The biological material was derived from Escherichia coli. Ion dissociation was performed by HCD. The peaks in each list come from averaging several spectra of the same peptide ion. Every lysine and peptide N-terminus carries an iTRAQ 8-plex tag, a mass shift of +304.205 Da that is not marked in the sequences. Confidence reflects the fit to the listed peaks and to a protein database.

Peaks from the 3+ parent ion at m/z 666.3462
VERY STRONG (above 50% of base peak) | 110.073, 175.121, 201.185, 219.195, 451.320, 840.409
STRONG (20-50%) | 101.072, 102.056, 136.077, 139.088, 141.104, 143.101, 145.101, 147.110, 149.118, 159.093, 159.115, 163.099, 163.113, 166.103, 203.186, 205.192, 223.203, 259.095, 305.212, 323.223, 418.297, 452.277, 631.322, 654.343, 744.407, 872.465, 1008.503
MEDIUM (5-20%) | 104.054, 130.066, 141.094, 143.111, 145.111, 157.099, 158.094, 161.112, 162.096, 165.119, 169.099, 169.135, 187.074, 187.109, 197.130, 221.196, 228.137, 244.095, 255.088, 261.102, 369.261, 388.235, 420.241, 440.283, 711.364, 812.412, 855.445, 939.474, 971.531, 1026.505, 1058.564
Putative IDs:
  FSDGEVSVQINENVR, 99%
Modifications: only the fixed ones
Molecular formula: C78[13C]7H137N24[15N]O30
Matched intensity: 32%
Protein match: Ribose-phosphate pyrophosphokinase (prs, P0A717)
Species: Escherichia coli
Matched peaks: 175.121 [y(1)]; 388.235 [y(3)]; 631.322 [y(5)]; 744.407 [y(6)]; 872.465 [y(7)]; 971.531 [y(8)]; 1058.564 [y(9)]; 452.277 [b(1)]; 654.343 [b(3)]; 711.364 [b(4)]; 840.409 [b(5)]; 939.474 [b(6)]; 1026.505 [b(7)]; 158.094 [y(1)-NH3]; 855.445 [y(7)-NH3]; 1008.503 [b(7)-H2O]; 812.412 [a(5)]; 101.072 [immonium Q]; 102.056 [immonium E]; 305.212 [tag ion]